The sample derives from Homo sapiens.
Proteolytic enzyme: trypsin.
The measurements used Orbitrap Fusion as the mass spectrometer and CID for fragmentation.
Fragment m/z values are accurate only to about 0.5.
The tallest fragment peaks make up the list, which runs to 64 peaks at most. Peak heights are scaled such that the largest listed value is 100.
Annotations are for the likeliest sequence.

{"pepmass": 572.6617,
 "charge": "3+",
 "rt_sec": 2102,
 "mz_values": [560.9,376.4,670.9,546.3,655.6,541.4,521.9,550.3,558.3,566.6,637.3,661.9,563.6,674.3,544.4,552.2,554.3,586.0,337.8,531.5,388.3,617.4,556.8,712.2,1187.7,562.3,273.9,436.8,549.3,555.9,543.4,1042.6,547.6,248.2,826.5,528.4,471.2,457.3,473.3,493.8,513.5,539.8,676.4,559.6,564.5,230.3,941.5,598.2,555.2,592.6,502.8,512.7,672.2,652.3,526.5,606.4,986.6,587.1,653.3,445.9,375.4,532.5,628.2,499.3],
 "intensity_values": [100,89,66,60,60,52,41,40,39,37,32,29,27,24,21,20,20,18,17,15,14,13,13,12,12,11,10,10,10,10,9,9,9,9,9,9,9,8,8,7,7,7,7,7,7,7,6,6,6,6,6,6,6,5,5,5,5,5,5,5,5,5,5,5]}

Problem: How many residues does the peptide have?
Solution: It contains 13 residues.

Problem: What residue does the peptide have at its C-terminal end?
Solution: That is lysine (K).

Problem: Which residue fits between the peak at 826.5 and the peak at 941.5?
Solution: Measured gap 115.0 versus residue mass 115.0: a match to aspartate (D).

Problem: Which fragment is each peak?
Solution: 273.9: y2(2+) | 337.8: y4(2+) | 376.4: y1 | 388.3: y5(2+) | 436.8: y6-H2O(2+) | 445.9: y6(2+) | 457.3: b3 | 471.2: b8(2+) | 493.8: y7-H2O(2+) | 502.8: y7(2+) | 512.7: b9-H2O(2+) | 521.9: b9(2+) | 528.4: y2-H2O | 541.4: b10-H2O(2+) | 544.4: b4 | 546.3: y2 | 550.3: b10(2+) | 566.6: precursor-H2O(3+) | 586.0: b11(2+) | 617.4: y3 | 661.9: b12-H2O(2+) | 670.9: b12(2+) | 674.3: y4 | 712.2: b6 | 826.5: b7 | 941.5: b8 | 986.6: y7-H2O | 1042.6: b9

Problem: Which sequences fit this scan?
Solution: (+229.16)-GGLSPANDTGAK(+42.01)K(+229.16)
Estimated confidence: confident
Other candidates: none in contention

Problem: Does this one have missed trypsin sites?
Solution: None.

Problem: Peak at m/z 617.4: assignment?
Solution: At m/z 617.4: y3, corresponding to the last 3 residues (AKK), charge 1+.

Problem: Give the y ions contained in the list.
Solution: y1, y2, y3, y4, y5, y6 and y7.

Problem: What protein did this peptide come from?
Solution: Glycylpeptide N-tetradecanoyltransferase 1 (NMT1, P30419), residues 44 to 56.